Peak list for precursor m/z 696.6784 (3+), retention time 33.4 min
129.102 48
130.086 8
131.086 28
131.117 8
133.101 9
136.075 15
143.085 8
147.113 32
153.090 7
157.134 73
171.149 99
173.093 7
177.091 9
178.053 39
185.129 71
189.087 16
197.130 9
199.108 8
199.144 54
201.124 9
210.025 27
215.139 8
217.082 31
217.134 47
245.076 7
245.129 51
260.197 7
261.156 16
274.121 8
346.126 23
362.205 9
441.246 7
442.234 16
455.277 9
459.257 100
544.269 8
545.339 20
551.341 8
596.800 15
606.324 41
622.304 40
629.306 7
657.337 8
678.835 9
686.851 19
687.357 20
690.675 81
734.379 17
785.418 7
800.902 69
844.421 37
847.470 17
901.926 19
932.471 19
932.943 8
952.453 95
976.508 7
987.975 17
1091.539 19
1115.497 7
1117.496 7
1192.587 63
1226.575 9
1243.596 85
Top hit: LATDSPFLPENNEDRLEK
Match probability: 0.99
Molecular formula: C90H142N24O33
Monoisotopic mass: 2087.0171 Da
Precursor mass error: -1.8 ppm
Explained intensity: 42%
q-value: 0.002
Residues whose order the peaks leave open: P6-F7, P9-D14, R15-E17
Fragment ions: 952.453 (y16^2); 1243.596 (y10); 690.675 (parent-H2O^3); 157.134 (a2); 185.129 (b2); 800.902 (y13^2); 129.102 (y1-H2O); 622.304 (y10^2); 844.421 (y14^2); 147.113 (y1); 545.339 (y4); 901.926 (y15^2); 987.975 (y17^2); 1226.575 (y10-NH3); 678.835 (y11^2); 130.086 (y1-NH3)

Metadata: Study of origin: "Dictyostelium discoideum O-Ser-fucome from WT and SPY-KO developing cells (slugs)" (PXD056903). organism=Dictyostelium discoideum. The sample: strain: AX3; genotype: wild type; treatment: immunoprecipitation with anti-O-Ser-fucose antibody; extract: anti-FOS immunoprecipitate. Enzyme: trypsin. The spectra come from Q Exactive Plus, and fragmentation was by HCD.